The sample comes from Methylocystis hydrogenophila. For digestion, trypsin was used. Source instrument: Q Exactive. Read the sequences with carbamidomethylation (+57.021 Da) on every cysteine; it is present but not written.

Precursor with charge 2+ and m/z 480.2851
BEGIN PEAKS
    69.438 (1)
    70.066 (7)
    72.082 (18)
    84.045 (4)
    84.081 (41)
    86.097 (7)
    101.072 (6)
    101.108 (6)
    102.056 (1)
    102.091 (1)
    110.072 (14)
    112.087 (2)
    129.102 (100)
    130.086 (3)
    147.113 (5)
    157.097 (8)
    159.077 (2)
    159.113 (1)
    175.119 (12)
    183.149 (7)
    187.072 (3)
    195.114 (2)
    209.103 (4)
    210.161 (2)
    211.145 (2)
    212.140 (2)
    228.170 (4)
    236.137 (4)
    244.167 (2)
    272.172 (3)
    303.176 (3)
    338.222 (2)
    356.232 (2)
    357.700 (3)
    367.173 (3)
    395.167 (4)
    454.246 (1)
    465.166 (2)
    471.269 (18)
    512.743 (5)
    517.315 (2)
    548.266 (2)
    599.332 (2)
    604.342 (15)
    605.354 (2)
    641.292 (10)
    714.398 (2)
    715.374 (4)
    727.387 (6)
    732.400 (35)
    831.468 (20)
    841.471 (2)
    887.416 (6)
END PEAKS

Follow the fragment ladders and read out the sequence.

The uncharged mass of the precursor at m/z 480.2851 (2+) is 958.556 Da.

In the y series, reading runs from the C-terminus and begins at water plus a proton (19.018):
y1 175.119: +156.101 = R
y2 303.176: +128.057 = Q
y4 517.315: +214.139 = a gap that fits L/I + T (order open)
y5 604.342: +87.027 = S
y6 732.400: +128.058 = Q
y7 831.468: +99.068 = V
Spacing between the final y ion and MH+: 128.09 = K

b-ion ladder, read starting at the N-terminus, from a single proton (1.007):
b2 228.170: +227.163 = a gap that fits K + V (order open)
b3 356.232: +128.062 = Q

Partial sequence: KVQS[214.139]QR.

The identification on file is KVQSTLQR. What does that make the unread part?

Gap 214.139 -> TL (214.132)
Total: 958.556 Da calculated, 958.556 Da from the precursor.

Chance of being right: 99%
Identified fragments: 72.08 (Imm-V) | 84.05 (Imm-Q-NH3) | 84.08 (Imm-K-NH3) | 86.10 (Imm-L/I) | 101.07 (Imm-Q) | 101.11 (a1) | 112.09 (Imm-R-NH3) | 175.12 (y1) | 210.16 (b2-H2O) | 211.15 (b2-NH3) | 228.17 (b2) | 303.18 (y2) | 338.22 (b3-H2O) | 356.23 (b3) | 357.70 (y6-H2O++) | 517.32 (y4) | 604.34 (y5) | 714.40 (y6-H2O) | 715.37 (y6-NH3) | 732.40 (y6) | 831.47 (y7)